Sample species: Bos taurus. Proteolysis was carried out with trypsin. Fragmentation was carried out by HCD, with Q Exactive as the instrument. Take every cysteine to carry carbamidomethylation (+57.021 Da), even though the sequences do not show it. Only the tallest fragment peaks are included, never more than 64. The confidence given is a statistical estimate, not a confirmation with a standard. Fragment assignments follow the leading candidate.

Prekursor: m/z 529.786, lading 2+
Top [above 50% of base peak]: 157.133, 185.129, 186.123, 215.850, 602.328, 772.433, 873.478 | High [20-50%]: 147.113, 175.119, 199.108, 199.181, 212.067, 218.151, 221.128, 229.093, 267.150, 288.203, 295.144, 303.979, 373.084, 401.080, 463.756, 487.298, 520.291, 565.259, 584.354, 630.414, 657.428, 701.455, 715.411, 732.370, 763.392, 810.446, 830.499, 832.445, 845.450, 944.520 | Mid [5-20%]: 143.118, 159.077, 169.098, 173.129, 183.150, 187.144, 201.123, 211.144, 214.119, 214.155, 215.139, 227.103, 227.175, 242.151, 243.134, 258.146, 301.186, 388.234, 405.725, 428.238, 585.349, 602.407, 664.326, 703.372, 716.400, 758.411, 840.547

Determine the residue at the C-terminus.
K, lysine.

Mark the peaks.
186.123 a2
147.113 y1
845.450 y7
463.756 y8-H2O 2+
944.520 y8
218.151 y2
732.370 y6
214.119 b2
201.123 y2-NH3

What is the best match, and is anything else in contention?
NVIAQWEAK, 0.85; alternatively TFPEPAQLR, 0.10
Another sequence also explains some of the peaks.

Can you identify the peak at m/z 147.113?
At m/z 147.113: y1, corresponding to the last residue (K), charge 1+.